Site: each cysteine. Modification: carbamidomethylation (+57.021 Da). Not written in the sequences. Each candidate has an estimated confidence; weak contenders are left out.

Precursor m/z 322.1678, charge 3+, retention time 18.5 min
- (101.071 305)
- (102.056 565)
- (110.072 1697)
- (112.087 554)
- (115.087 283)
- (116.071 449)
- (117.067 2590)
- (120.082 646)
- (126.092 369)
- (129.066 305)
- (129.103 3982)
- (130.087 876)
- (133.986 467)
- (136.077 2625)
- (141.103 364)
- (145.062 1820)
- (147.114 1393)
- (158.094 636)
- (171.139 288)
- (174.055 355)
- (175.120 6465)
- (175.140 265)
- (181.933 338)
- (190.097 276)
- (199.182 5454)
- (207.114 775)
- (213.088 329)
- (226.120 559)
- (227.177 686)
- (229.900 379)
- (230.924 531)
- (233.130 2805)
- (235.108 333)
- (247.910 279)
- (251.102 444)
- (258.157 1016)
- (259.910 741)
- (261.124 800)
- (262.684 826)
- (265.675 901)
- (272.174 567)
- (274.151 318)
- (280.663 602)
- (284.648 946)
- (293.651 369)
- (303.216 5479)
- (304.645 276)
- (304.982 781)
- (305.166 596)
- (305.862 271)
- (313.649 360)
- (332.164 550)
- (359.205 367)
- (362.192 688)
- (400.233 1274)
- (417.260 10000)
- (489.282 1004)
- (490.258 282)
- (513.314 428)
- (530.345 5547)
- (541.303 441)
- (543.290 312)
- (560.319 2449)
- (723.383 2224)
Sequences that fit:
1. GSPYAADKR [99%]
PTMs: none; Share of listed intensity explained: 37%; Bonds covered: 6 of 8
Ions assigned: y(1) = 175.120, y(2) = 303.216, y(4) = 489.282, y(5) = 560.319, y(5)^2 = 280.663, y(6) = 723.383, y(6)^2 = 362.192, y(7)^3 = 274.151, b(2) = 145.062, y(1)-17 = 158.094, y(3)-18 = 400.233, y(5)-17 = 543.290, a(2) = 117.067, internal PYA = 332.164, Imm-R-17 = 112.087, Imm-Y = 136.077

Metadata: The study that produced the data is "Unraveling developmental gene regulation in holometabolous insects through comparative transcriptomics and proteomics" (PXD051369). Sample organism: Bombyx mori. Sample conditions: material: whole animal; time: egg, freshly laid (white); stage: egg. The proteins were cleaved with trypsin. For these measurements the instrument was Orbitrap Exploris 480 and fragmentation was done by HCD.